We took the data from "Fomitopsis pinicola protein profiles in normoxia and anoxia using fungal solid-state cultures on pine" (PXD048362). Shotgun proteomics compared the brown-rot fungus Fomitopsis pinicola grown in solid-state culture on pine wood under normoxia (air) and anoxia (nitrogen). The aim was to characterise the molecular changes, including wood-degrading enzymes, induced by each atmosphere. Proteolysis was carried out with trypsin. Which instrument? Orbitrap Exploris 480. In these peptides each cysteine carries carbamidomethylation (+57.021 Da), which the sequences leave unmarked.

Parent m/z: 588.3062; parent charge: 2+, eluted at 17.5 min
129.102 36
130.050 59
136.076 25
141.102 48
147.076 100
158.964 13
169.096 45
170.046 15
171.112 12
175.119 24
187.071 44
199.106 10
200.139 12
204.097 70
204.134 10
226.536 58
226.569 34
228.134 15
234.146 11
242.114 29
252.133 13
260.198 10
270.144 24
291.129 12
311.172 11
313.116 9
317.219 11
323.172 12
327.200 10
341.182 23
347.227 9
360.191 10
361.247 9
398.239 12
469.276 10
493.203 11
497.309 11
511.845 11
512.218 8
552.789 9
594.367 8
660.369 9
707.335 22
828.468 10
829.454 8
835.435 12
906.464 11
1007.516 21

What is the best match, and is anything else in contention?
APTAKPVYGSGQ
Posterior probability: 0.99

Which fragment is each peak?
y1 147.076, y2 204.097, y3 291.129, y7 707.335, y8 835.435, y9 906.464, y10 1007.516, y11++ 552.789, b2 169.096, b3 270.144, b4 341.182, b5 469.276, b8 828.468, y1-NH3 130.050, y2-NH3 187.071, y5-H2O 493.203, b3-H2O 252.133, b4-H2O 323.172, a2 141.102, internal PT-CO 171.112, internal PT 199.106, internal AK 200.139, internal PVY 360.191, internal PTAK 398.239, immonium Y 136.076